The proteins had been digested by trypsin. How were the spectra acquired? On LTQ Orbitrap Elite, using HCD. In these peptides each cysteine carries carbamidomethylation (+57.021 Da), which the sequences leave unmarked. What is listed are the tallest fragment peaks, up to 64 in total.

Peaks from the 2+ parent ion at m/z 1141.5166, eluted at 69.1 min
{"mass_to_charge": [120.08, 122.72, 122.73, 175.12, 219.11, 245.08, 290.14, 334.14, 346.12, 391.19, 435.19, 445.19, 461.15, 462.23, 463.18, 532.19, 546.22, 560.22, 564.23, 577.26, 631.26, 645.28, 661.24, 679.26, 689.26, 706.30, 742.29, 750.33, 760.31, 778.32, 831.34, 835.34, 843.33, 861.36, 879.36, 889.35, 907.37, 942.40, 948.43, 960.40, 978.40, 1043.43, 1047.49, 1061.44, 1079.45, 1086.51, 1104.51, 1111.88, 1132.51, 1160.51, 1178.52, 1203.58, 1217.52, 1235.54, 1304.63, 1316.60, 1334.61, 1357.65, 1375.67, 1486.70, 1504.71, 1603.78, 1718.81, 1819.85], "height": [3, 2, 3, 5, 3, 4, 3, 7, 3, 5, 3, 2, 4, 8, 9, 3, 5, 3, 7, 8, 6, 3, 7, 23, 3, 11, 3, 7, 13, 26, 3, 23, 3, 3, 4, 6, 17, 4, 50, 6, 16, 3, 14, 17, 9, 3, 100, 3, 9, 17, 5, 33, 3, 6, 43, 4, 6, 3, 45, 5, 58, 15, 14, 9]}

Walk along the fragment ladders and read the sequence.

Precursor neutral mass is 2281.019 Da (m/z 1141.5166, charge state 2+).

y ions in order from the C-terminus, measured from water plus a proton (19.018):
y1 175.12: +156.10 = R
y2 290.14: +115.02 = D
y3 391.19: +101.05 = T
y4 462.23: +71.04 = A
y5 577.26: +115.03 = D
y6 706.30: +129.04 = E
y7 835.34: +129.04 = E
y8 948.43: +113.09 = L/I
y9 1047.49: +99.06 = V
y10 1104.51: +57.02 = G
y11 1203.58: +99.07 = V
y12 1304.63: +101.05 = T
y13 1375.67: +71.04 = A
y14 1504.71: +129.04 = E
y15 1603.78: +99.07 = V
y16 1718.81: +115.03 = D
y17 1819.85: +101.04 = T
From the last y ion to the whole peptide (MH+): 462.18 = a gap of unknown composition

b ions read from the N-terminal end; the starting point is a proton (1.007):
b2 219.11: +218.10 = a gap (could be A + F, in either order)
b3 334.14: +115.03 = D
b4 463.18: +129.04 = E
b5 564.23: +101.05 = T
b6 679.26: +115.03 = D
b7 778.32: +99.06 = V
b8 907.37: +129.05 = E
b9 978.40: +71.03 = A
b10 1079.45: +101.05 = T
b11 1178.52: +99.07 = V
b12 1235.54: +57.02 = G
b13 1334.61: +99.07 = V

Reading, N- to C-terminus: [218.10]DETDVEATVGVLEEDATDR (unresolved stretches are given as masses). Any L could be I.

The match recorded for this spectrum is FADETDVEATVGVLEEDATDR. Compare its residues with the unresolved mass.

FA accounts for the 218.10 gap (calc. 218.106).
Whole peptide: calculated 2281.023 Da, measured 2281.019.

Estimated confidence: secure, 99%
Fragment ions:
- 1104.51: y10
- 1504.71: y14
- 948.43: y8
- 1375.67: y13
- 1304.63: y12
- 1203.58: y11
- 778.32: b7
- 835.34: y7
- 679.26: b6
- 1160.51: b11-H2O
- 907.37: b8
- 1061.44: b10-H2O
- 978.40: b9
- 1603.78: y15
- 1718.81: y16
- 1047.49: y9
- 760.31: b7-H2O
- 706.30: y6
- 1079.45: b10
- 1819.85: y17
- 463.18: b4
- 1132.51: p-H2O 2+
- 462.23: y4
- 577.26: y5
- 334.14: b3
- 750.33: a7
- 661.24: b6-H2O
- 564.23: b5
- 889.35: b8-H2O
- 960.40: b9-H2O
- 1235.54: b12
- 1334.61: b13
- 175.12: y1
- 546.22: b5-H2O
- 1178.52: b11
- 1486.70: y14-H2O
- 391.19: y3
- 245.08: internal DE
- 461.15: internal DETD
- 1316.60: b13-H2O
- 435.19: a4
- 1357.65: y13-H2O
- 1217.52: b12-H2O
- 120.08: immonium F
- 346.12: internal DET
- 1086.51: y10-H2O
- 219.11: b2
- 290.14: y2
- 445.19: internal ETDV